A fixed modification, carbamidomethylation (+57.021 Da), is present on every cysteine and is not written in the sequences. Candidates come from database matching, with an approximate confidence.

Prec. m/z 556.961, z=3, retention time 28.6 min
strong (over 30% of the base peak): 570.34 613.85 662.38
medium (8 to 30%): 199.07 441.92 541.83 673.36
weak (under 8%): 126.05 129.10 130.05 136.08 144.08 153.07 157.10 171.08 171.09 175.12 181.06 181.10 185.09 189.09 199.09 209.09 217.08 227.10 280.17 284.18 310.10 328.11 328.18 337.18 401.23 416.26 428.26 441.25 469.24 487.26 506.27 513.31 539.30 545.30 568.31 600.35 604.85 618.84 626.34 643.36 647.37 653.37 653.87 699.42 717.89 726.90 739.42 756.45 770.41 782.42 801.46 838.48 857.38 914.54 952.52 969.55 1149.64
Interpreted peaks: 175.12 (y1), 643.36 (y5), 756.45 (y6), 428.26 (y7++), 513.31 (y9++), 541.83 (y10++), 570.34 (y11++), 613.85 (y12++), 662.38 (y13++), 441.92 (y13+++), 726.90 (y14++), 770.41 (y15++), 217.08 (b2), 539.30 (y4-NH3), 626.34 (y5-NH3), 739.42 (y6-NH3), 838.48 (y7-NH3), 604.85 (y12-H2O++), 653.37 (y13-H2O++), 653.87 (y13-NH3++), 717.89 (y14-H2O++), 199.07 (b2-H2O), 328.11 (b3-H2O), 189.09 (a2), 157.10 (int(PS-CO)), 185.09 (int(PS)), 209.09 (int(EP-H2O)), 227.10 (int(EP)), 469.24 (int(PSGGGI))
Match: ESEPSGGGIVLSPQRR [firm, 99%]
PTMs: none
Calculated monoisotopic mass: 1667.8591 Da
Bonds covered: 11 of 15

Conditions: Proteolysis was carried out with trypsin. Acquisition was done on Orbitrap Fusion.